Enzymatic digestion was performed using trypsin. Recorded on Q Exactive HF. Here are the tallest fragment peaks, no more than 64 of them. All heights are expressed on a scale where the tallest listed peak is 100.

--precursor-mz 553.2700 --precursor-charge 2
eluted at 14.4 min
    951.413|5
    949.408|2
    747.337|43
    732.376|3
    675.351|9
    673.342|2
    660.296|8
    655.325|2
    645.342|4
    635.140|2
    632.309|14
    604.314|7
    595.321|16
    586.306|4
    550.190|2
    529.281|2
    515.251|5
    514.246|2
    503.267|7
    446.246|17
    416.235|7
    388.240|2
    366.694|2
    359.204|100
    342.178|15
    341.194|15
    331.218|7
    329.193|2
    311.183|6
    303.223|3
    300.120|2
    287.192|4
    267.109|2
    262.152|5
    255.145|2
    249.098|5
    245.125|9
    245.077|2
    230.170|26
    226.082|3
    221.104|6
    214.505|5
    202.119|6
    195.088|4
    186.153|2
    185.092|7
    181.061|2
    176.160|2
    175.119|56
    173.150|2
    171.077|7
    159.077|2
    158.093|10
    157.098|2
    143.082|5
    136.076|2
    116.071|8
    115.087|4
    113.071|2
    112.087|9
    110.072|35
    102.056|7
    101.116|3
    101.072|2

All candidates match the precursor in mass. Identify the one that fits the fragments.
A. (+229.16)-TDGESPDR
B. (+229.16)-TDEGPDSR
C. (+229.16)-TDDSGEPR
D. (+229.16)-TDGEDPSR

Selected: D, (+229.16)-TDGEDPSR. Matched b and y ions: 6 for A, 6 for B, 4 for C and 9 for D.

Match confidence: high, 99%
Marked peaks: 102.056 [imm(E)], 112.087 [imm(R-17)], 157.098 [int. PS-28], 158.093 [y1-17], 175.119 [y1], 185.092 [int. PS], 230.170 [intact tag], 245.077 [int. ED], 245.125 [y2-17], 262.152 [y2], 300.120 [int. DPS], 303.223 [a1], 331.218 [b1], 341.194 [y3-18], 342.178 [y3-17], 359.204 [y3], 446.246 [b2], 503.267 [b3], 604.314 [a4], 632.309 [b4], 660.296 [y6], 747.337 [b5]